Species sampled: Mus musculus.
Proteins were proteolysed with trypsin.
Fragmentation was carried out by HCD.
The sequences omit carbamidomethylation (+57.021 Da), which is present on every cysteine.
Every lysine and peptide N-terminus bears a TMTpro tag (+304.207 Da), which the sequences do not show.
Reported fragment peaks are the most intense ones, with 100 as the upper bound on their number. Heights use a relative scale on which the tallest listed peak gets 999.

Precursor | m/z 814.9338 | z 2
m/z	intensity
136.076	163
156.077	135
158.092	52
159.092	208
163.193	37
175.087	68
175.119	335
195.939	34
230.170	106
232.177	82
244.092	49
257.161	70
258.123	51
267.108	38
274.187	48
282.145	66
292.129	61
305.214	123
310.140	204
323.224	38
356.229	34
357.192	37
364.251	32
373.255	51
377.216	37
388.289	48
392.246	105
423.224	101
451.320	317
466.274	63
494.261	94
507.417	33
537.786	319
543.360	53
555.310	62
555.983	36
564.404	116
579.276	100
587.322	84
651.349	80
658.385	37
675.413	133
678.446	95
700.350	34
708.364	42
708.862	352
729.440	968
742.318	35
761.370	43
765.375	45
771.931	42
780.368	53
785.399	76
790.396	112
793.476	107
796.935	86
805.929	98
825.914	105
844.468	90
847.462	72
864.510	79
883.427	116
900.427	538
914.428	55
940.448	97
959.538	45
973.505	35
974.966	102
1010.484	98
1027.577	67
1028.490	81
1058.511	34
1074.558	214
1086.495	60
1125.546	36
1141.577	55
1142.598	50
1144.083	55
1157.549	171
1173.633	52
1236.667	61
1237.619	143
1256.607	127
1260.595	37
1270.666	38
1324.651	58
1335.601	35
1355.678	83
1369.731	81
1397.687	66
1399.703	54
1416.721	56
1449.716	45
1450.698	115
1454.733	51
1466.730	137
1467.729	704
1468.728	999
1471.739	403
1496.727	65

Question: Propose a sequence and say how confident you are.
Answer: SYTEDWAVVVR 0.99

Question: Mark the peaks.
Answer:
136.08  imm Y
158.09  y1-NH3
159.09  imm W
175.12  y1
257.16  y2-NH3
274.19  y2
305.21  tag ion
356.23  y3-NH3
357.19  internal-WAV
364.25  a1
373.26  y3
392.25  b1
537.79  y9^2
543.36  y5
555.31  b2
729.44  y6
785.40  b4
805.93  prec-H2O^2
844.47  y7
900.43  b5
973.51  y8
1058.51  a6
1074.56  y9
1086.50  b6
1157.55  b7
1237.62  y10
1256.61  b8
1355.68  b9

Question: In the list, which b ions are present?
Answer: b1, b2, b4, b5, b6, b7, b8 and b9.

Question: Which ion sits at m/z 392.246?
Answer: That peak, m/z 392.246, is b1: the first residue (S), charge 1+.